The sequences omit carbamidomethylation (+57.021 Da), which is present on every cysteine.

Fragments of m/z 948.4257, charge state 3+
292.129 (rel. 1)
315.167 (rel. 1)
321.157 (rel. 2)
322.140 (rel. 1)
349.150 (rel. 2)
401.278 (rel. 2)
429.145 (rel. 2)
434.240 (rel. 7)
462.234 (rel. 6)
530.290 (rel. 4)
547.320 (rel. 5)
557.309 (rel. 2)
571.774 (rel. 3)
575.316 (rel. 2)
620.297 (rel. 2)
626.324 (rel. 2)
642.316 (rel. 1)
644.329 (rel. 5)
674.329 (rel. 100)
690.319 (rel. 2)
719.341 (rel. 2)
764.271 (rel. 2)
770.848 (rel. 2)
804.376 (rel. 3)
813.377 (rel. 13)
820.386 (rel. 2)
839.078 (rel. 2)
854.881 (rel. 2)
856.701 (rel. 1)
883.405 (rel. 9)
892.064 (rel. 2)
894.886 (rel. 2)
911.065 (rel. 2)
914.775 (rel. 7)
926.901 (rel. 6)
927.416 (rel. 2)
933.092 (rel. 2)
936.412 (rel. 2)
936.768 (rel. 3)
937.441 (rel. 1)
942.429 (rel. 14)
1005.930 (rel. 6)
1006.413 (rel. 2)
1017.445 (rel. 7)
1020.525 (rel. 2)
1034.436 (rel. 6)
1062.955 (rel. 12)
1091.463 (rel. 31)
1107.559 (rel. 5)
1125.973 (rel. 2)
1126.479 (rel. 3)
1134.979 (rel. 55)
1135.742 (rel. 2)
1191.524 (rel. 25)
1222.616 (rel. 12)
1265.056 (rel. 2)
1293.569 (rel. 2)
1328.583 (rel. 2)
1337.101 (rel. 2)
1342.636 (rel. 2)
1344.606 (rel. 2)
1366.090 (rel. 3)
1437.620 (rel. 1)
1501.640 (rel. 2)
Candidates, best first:
- IGSGFLSGGGGTGSSGGSGSGGGGSGGGGGGGSSGRR: 90%
Mods: none | Calculated monoisotopic mass: 2842.2575 Da | Precursor error: -0.8 ppm | Intensity explained: 46% | Source protein: Zinc finger protein 281 (ZNF281, Q9Y2X9) | Taxon: Homo sapiens
Matched peaks: 854.881 y23(2+), 926.901 y25(2+), 1005.930 y27(2+), 1034.436 y28(2+), 1062.955 y29(2+), 1091.463 y30(2+), 1134.979 y31(2+), 1191.524 y32(2+), 1265.056 y33(2+), 1293.569 y34(2+), 315.167 b4, 462.234 b5, 575.316 b6, 1125.973 y31-H2O(2+), 1126.479 y31-NH3(2+), 1328.583 y35-NH3(2+), 557.309 b6-H2O, 434.240 a5, 547.320 a6, 942.429 precursor-H2O(3+), 292.129 internal SGF, 349.150 internal GSGF

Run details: The sample is from Homo sapiens. Experimental condition: strain: U2OS; treatment: hydroxyurea; time: 24 h; extract: His10-SUMO-2 conjugate purification (denaturing). The protein sample was treated with trypsin for digestion. Note that fragmentation was by HCD.